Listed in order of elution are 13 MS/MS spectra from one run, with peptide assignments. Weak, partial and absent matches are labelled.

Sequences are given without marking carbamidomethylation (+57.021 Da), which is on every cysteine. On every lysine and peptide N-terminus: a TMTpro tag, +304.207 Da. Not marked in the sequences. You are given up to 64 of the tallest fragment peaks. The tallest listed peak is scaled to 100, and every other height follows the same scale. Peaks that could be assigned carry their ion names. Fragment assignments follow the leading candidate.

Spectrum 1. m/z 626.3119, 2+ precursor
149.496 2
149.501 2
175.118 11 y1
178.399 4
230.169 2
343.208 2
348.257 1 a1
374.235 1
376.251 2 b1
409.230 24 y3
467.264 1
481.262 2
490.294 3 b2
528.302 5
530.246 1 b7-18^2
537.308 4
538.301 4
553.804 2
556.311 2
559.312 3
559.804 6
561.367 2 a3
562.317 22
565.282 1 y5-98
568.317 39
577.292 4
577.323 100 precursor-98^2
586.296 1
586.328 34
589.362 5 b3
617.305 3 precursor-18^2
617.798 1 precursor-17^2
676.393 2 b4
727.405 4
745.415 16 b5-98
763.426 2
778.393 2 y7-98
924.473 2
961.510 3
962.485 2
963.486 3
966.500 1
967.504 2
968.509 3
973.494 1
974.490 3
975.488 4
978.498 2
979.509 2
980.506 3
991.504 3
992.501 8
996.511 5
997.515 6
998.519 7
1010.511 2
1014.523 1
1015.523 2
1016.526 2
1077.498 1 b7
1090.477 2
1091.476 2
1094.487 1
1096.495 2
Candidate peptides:
1. ANVSS[Phospho]PHR, probability 99%
Modified residues: phosphorylation on S5; Calculated monoisotopic mass: 1250.6093 Da; Taxon: Homo sapiens; Order not shown by the fragments: P6-H7

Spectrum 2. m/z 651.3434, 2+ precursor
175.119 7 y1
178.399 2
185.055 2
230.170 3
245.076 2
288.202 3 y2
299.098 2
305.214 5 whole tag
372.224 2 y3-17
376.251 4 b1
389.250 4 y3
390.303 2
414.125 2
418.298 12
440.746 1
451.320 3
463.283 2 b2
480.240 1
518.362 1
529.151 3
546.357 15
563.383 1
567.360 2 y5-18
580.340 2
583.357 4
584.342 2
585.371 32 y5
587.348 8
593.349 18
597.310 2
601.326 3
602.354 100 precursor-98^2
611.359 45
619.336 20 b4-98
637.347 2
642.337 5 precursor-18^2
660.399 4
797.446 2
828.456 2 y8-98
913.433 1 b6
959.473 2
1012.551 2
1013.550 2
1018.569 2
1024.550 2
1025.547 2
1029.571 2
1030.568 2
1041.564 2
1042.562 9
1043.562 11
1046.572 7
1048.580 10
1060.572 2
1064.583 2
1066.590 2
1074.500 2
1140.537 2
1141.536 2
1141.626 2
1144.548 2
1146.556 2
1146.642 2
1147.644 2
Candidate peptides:
1. ASSS[Phospho]PVTLR, probability 90%
2. ASS[Phospho]SPVTLR, probability 10%
Modified residues: phosphorylation on S4; Calculated monoisotopic mass: 1300.6713 Da; Taxon: Homo sapiens; Order not shown by the fragments: S3-S4, P5-V6

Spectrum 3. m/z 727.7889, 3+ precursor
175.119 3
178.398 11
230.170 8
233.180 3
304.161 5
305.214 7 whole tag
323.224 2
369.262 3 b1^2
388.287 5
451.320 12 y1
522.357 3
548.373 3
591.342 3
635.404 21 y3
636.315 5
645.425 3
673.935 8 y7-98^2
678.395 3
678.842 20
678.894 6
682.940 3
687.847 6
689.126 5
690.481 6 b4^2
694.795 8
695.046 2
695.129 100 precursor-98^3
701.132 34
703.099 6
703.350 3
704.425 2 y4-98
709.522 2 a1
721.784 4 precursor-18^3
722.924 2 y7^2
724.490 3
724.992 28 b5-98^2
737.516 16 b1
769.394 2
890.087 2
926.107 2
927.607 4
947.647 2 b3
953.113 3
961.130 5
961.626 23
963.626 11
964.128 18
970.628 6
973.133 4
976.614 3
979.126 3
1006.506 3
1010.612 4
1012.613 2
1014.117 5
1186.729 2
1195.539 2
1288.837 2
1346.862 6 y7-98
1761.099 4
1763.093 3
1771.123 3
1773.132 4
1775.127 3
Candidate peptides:
1. KPIKS[Phospho]PSK, probability 95%
Modified residues: phosphorylation on S5; Calculated monoisotopic mass: 2180.3440 Da; Taxon: Homo sapiens; Order not shown by the fragments: P2-I3, P6-S7

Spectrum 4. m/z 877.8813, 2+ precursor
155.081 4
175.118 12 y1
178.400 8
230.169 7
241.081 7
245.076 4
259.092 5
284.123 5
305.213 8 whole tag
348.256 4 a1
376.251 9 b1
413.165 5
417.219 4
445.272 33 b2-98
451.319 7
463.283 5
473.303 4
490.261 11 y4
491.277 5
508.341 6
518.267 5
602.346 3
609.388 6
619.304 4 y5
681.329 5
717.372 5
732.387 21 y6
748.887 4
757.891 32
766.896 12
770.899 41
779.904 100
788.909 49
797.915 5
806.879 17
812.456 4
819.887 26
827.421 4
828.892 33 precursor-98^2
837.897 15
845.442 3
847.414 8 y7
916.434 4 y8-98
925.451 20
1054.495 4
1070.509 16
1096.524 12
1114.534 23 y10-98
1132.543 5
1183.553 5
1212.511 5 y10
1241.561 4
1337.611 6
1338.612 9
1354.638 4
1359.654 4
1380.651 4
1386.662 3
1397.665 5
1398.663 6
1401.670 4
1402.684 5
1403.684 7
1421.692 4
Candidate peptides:
1. AS[Phospho]PTS[Phospho]DIESVER, probability 95%
Modified residues: phosphorylation on S2 and phosphorylation on S5; Calculated monoisotopic mass: 1753.7497 Da; Taxon: Homo sapiens; Order not shown by the fragments: P3-S5, S9-E11

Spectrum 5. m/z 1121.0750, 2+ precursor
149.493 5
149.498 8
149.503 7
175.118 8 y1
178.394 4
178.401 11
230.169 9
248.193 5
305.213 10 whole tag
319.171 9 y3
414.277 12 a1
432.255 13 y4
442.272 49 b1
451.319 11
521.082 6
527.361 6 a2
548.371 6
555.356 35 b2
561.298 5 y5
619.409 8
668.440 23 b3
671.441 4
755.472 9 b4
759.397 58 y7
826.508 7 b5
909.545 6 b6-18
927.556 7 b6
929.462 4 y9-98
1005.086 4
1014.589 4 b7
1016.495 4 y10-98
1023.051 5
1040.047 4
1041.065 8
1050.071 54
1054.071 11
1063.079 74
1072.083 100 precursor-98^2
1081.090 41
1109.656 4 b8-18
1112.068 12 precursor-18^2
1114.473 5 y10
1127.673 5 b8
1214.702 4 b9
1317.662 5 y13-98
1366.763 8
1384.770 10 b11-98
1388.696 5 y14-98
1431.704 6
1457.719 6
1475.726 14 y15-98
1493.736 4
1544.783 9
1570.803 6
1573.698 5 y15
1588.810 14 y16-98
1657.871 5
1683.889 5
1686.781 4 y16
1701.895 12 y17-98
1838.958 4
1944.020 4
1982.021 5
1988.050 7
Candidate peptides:
1. HIISATSLSTS[Phospho]PTELGSR, probability 98%
Modified residues: phosphorylation on S11; Calculated monoisotopic mass: 2240.1374 Da; Taxon: Homo sapiens; Order not shown by the fragments: T10-S11, P12-T13, G16-S17

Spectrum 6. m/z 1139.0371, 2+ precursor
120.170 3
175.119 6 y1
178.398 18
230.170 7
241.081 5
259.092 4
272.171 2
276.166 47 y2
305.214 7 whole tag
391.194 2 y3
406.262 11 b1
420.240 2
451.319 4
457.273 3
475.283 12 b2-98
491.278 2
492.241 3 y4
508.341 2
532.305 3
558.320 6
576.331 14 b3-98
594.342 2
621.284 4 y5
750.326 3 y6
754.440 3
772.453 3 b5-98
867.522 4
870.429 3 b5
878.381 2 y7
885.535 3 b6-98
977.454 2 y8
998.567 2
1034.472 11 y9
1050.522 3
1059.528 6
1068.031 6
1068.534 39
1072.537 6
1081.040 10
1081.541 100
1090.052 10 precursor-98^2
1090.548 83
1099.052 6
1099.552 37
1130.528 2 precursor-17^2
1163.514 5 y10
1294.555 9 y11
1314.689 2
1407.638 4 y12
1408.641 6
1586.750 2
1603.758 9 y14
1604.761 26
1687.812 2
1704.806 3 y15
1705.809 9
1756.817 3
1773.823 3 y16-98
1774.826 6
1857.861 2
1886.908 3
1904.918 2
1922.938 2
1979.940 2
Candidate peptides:
1. TS[Phospho]TPVIMEGVQEETDTR, probability 95%
2. TST[Phospho]PVIMEGVQEETDTR, probability 5%
Modified residues: phosphorylation on S2; Calculated monoisotopic mass: 2276.0568 Da; Taxon: Homo sapiens; Order not shown by the fragments: P4-V5

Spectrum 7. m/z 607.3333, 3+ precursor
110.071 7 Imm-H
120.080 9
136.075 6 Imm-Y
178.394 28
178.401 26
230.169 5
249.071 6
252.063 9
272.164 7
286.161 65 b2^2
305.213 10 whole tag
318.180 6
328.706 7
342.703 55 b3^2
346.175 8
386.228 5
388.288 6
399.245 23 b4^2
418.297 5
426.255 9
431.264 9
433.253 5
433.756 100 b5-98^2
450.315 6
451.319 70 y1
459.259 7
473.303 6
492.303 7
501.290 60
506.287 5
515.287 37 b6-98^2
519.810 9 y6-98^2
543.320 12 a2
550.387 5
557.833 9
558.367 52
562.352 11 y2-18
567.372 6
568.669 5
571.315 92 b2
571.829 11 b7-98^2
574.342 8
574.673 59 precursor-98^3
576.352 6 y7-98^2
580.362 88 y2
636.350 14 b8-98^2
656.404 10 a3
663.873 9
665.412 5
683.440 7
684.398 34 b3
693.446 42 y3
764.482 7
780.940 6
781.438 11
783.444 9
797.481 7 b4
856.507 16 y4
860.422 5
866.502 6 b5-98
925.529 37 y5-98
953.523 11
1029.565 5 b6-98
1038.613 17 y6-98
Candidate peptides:
1. EHLLS[Phospho]YLEK, probability 99%
Modified residues: phosphorylation on S5; Calculated monoisotopic mass: 1818.9778 Da; Taxon: Homo sapiens; Order not shown by the fragments: E1-H2

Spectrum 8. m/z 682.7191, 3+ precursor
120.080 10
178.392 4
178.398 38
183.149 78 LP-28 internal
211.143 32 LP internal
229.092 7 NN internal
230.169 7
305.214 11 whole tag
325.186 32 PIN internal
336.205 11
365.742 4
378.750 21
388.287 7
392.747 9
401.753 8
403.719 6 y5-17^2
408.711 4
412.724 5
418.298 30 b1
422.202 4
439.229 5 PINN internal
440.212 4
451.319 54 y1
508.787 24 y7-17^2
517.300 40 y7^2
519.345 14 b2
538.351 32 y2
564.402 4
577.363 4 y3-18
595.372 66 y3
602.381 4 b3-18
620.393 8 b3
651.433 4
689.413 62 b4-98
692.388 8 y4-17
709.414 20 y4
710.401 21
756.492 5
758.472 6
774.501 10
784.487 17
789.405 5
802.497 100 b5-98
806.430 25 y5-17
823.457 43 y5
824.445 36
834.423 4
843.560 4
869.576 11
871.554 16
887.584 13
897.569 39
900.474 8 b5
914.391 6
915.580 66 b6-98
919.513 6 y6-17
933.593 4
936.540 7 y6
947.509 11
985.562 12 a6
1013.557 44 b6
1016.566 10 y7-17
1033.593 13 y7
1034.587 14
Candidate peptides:
1. ITTS[Phospho]LLPINNGSK, probability 98%
Modified residues: phosphorylation on S4; Calculated monoisotopic mass: 2045.1419 Da; Taxon: Homo sapiens; Order not shown by the fragments: S4-L5

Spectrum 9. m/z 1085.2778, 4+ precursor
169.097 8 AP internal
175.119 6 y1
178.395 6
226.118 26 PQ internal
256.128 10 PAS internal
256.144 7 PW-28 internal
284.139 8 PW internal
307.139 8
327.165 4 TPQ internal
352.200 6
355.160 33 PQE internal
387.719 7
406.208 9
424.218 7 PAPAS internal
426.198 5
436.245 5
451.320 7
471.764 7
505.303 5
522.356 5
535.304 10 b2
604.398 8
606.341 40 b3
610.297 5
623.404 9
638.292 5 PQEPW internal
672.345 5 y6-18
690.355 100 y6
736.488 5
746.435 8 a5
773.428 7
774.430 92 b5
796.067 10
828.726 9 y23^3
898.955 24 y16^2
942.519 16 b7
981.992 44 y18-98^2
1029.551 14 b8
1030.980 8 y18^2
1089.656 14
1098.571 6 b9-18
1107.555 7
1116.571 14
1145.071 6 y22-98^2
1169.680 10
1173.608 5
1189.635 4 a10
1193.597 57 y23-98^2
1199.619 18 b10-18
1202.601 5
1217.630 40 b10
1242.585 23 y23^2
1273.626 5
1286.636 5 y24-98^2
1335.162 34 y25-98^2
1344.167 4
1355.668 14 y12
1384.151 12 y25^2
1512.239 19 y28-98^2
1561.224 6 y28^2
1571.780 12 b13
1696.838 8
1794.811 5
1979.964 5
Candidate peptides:
1. TEAPAPASSTPQEPWPGPTAPS[Phospho]PTSRPPWAVDPAFAER, probability 90%
Modified residues: phosphorylation on S22; Calculated monoisotopic mass: 4337.0755 Da; Taxon: Homo sapiens; Order not shown by the fragments: T1-E2, P4-A5, P6-A7, S9-T10, P11-E13, P14-W15, P16-A20, P21-S22, P23-R26, P27-D32, P33-E37

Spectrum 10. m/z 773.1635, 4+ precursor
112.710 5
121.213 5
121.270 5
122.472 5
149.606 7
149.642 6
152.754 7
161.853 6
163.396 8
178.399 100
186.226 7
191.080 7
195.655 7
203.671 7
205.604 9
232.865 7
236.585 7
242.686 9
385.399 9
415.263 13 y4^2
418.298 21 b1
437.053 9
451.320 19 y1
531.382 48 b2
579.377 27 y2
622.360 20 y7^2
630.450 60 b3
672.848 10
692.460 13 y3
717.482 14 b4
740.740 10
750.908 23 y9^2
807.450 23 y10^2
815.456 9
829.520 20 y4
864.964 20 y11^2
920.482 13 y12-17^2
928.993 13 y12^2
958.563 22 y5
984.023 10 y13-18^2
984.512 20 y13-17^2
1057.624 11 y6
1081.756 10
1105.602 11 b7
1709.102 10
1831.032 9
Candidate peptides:
1. ILVSCNNQQDLQEWVEHLQK, probability 99%
Modified residues: only the fixed ones; Calculated monoisotopic mass: 3088.6261 Da; Taxon: Homo sapiens; Order not shown by the fragments: C5-N7, Q12-E13

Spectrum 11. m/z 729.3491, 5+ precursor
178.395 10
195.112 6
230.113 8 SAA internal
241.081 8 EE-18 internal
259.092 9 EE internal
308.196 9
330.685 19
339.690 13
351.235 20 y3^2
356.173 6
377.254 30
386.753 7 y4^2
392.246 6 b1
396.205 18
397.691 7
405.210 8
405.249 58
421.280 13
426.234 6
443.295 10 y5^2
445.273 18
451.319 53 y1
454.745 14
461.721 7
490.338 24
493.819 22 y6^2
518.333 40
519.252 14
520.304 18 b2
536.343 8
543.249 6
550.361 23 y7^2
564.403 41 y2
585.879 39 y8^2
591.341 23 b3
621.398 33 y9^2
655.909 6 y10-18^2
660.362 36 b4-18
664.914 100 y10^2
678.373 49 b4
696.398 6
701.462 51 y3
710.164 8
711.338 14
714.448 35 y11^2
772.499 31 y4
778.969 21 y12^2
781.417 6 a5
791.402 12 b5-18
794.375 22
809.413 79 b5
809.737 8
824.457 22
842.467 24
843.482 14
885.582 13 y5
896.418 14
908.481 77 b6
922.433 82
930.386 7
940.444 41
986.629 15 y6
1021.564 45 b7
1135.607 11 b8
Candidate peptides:
1. SQASMVINS[Phospho]DT[Phospho]DDEEEVSAALTLAHLK, probability 99%
Modified residues: phosphorylation on S9 and phosphorylation on T11; Calculated monoisotopic mass: 3641.7070 Da; Taxon: Homo sapiens; Order not shown by the fragments: S9-E15

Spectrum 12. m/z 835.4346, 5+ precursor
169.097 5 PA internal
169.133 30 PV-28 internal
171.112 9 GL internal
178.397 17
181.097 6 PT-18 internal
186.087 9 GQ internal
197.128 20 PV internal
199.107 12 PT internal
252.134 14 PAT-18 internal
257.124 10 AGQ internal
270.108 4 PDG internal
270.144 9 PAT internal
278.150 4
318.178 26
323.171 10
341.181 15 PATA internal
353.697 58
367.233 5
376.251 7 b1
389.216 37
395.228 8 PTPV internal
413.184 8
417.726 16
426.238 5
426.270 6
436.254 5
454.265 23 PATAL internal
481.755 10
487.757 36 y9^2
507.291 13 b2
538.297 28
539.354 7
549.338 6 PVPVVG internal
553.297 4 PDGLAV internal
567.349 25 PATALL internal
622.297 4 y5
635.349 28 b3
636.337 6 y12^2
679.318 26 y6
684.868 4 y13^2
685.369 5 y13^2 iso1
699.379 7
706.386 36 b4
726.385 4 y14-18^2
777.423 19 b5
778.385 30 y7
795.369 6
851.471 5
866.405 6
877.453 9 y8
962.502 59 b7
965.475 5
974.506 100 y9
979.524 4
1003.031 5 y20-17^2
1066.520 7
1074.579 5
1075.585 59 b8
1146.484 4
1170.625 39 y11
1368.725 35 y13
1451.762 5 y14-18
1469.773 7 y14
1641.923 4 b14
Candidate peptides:
1. AMQAAGQIPATALLPTMT[Phospho]PDGLAVTPTPVPVVGSQMTR, probability 40%
2. AMQAAGQIPATALLPTMTPDGLAVT[Phospho]PTPVPVVGSQMTR, probability 35%
3. AMQAAGQIPATALLPT[Phospho]MTPDGLAVTPTPVPVVGSQMTR, probability 10%
4. AMQAAGQIPAT[Phospho]ALLPTMTPDGLAVTPTPVPVVGSQMTR, probability 5%
Taxon: Homo sapiens

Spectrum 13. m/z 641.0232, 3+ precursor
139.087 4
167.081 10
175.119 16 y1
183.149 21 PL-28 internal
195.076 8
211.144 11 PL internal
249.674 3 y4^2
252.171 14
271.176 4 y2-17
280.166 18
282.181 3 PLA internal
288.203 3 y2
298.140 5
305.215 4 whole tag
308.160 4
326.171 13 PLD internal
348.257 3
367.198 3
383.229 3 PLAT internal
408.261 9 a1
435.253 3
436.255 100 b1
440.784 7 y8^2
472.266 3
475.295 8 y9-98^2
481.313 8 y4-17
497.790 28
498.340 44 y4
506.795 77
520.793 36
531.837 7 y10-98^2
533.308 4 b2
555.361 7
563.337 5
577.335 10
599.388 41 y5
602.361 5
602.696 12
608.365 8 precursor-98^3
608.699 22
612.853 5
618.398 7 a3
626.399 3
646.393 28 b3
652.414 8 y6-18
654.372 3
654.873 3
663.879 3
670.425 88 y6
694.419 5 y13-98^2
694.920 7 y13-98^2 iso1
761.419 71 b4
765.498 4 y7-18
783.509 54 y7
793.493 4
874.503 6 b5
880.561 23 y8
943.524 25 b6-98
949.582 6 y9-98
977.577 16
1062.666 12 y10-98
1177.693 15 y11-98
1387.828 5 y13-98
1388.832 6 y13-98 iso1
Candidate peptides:
1. MPLDLS[Phospho]PLATPIIR, probability 99%
Modified residues: phosphorylation on S6; Calculated monoisotopic mass: 1920.0480 Da; Taxon: Homo sapiens; Order not shown by the fragments: P11-I12

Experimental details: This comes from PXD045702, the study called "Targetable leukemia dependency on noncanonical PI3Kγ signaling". The sample derives from Homo sapiens. Sample conditions: extract: phosphopeptide enrichment (Fe-NTA). The digestion used trypsin. Acquisition details: instrument Orbitrap Fusion Lumos, fragmentation HCD.